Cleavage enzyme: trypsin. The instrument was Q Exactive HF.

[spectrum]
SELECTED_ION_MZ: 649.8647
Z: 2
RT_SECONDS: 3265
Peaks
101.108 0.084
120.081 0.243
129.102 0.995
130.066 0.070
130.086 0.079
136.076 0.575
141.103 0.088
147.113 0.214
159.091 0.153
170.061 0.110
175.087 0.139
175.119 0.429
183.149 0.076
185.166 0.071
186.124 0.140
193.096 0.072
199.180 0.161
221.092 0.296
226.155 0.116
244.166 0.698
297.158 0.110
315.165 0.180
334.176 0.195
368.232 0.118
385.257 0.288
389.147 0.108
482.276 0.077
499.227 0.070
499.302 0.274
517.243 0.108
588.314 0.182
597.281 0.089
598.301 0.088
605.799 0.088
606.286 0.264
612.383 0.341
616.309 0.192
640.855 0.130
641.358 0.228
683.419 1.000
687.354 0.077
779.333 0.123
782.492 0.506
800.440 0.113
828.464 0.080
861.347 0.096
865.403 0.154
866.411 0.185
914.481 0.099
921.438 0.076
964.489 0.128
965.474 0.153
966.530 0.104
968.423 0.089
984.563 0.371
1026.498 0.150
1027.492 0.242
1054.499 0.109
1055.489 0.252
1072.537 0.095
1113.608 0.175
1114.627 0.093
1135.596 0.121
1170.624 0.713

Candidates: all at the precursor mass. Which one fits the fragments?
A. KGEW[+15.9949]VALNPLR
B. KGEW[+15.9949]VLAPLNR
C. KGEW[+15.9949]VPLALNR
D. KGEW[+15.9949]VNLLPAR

A, i.e. KGEW[+15.9949]VALNPLR. Matched b and y ions stand at 16 for A, 12 for B, 10 for C and 10 for D.

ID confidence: 90%
Fragment ions: 175.119 (y1 +R), 385.257 (y3 +PL), 499.302 (y4 +N), 612.383 (y5 +L), 683.419 (y6 +A), 782.492 (y7 +V), 984.563 (y8 +W[+15.9949]), 1113.608 (y9 +E), 1170.624 (y10 +G), 186.124 (b2 +KG), 315.165 (b3 +E), 517.243 (b4 +W[+15.9949]), 616.309 (b5 +V), 687.354 (b6 +A), 800.440 (b7 +L), 914.481 (b8 +N), 368.232 (y3-NH3), 482.276 (y4-NH3), 297.158 (b3-H2O), 499.227 (b4-H2O), 598.301 (b5-H2O), 101.108 (a1), 588.314 (a5), 640.855 (parent-H2O²⁺), 641.358 (parent-NH3²⁺), 389.147 (GEW[+15.9949] internal), 159.091 (imm. W)